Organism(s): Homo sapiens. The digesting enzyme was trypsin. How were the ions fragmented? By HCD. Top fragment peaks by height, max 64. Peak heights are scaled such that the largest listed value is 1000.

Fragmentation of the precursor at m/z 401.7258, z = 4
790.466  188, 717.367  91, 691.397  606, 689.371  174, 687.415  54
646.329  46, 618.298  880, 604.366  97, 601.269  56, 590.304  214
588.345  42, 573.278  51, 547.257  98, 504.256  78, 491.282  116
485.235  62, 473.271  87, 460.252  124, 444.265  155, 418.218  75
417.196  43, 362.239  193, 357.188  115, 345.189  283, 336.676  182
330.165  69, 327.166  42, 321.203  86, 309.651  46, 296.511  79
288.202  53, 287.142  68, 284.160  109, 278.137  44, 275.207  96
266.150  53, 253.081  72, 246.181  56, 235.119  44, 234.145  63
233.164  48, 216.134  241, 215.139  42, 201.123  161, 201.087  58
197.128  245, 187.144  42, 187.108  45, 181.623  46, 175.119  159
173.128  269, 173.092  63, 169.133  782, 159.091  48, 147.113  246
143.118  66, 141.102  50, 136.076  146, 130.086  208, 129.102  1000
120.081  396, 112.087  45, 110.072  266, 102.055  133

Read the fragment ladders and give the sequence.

Charge 4+ and m/z 401.7258 put the neutral mass of the precursor at 1602.874 Da.

For the y series, read from the C-terminus and start from water plus a proton (19.018):
y1 147.113: +128.095 = K
y2 275.207: +128.094 = K
y3 362.239: +87.032 = S
y4 491.282: +129.043 = E
y5 604.366: +113.084 = L/I
y6 691.397: +87.031 = S
y7 790.466: +99.069 = V
Step from the final y ion to the whole peptide (MH+): 813.42 = an unread stretch

From the N-terminus, the b series, with one proton (1.007) as its origin:
b2 201.087: +200.080 = possibly A + E
b3 357.188: +156.101 = R
b4 504.256: +147.068 = F
b5 618.298: +114.042 = N
b6 717.367: +99.069 = V

From b 717.367, y 790.466 and the neutral mass: 97.06 = P

Putting the steps together: {200.080}RFNVPVSLESKK. This is not a full sequence. Any L could be I.

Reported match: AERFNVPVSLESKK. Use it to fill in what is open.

- AE: calculated 200.080, observed 200.080
Peptide mass: 1602.873 Da (calculated).

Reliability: 0.99
Labelled peaks:
mz,ion
102.055,Imm-E
112.087,Imm-R-NH3
120.081,Imm-F
129.102,y1-H2O
130.086,y1-NH3
147.113,y1
173.092,a2
181.623,y3^2+
201.087,b2
266.150,int(PVS-H2O)
275.207,y2
284.160,int(PVS)
296.511,y8^3+
309.651,b5^2+
330.165,int(SLE)
357.188,b3
362.239,y3
417.196,int(SLES)
418.218,int(RFN)
444.265,y8^2+
473.271,y4-H2O
491.282,y4
504.256,b4
590.304,a5
601.269,b5-NH3
604.366,y5
618.298,b5
689.371,a6
691.397,y6
717.367,b6
790.466,y7